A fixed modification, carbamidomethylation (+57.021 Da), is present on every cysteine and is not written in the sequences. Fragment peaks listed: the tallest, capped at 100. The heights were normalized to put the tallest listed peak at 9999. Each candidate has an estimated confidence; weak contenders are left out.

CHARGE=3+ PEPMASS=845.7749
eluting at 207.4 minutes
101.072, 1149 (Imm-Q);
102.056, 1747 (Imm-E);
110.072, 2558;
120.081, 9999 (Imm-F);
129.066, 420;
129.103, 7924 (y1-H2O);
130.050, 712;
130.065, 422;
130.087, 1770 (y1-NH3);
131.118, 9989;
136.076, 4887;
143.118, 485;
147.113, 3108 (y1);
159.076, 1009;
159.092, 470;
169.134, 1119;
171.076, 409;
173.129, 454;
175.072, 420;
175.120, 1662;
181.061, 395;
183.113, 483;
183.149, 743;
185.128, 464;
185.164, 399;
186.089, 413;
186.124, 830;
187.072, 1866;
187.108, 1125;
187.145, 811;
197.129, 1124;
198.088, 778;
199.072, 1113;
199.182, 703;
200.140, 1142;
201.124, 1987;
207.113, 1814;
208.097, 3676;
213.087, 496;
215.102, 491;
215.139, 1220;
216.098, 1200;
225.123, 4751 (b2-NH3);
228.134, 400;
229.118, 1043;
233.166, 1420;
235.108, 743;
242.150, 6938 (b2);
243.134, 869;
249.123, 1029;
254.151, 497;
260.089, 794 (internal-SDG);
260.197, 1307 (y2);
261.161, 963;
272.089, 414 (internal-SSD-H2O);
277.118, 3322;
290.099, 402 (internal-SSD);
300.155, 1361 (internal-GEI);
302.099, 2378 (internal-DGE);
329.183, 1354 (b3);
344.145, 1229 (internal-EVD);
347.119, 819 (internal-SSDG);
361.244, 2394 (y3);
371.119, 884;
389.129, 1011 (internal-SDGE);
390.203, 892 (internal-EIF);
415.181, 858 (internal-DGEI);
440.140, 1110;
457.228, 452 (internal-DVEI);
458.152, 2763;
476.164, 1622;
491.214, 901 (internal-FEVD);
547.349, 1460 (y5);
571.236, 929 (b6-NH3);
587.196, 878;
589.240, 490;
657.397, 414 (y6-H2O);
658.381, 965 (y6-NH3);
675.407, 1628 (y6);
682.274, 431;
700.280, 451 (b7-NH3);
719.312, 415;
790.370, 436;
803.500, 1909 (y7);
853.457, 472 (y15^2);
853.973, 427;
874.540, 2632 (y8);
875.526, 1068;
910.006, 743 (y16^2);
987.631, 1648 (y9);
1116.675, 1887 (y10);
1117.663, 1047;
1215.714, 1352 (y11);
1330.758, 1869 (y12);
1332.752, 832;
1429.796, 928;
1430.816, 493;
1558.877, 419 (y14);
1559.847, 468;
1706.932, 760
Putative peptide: LQSSDGEIFEVDVEIAKQSVTIK, 99%
Mods: none
Chemical formula: C111H183N27O40
Precursor mass error: -3.4 ppm
Share of listed intensity explained: 50%
From protein: S-phase kinase-associated protein 1 (SKP1, P63208)
Precursor neutral mass: 2534.303 Da
Residues whose order the peaks leave open: L1-Q2, S4-E7, E10-V11, S19-V20

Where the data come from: Sample species: Homo sapiens. Cytoplasmic protein fraction of PBMCs, tryptic digestion, shotgun LC-MS/MS on a Q Exactive. Sample conditions: material: peripheral blood mononuclear cells; treatment: inflammatory stimulation; extract: cytoplasmic protein fraction; method: Q Exactive, shotgun LC-MS/MS. Protease for the digest: trypsin. Fragmentation technique: HCD.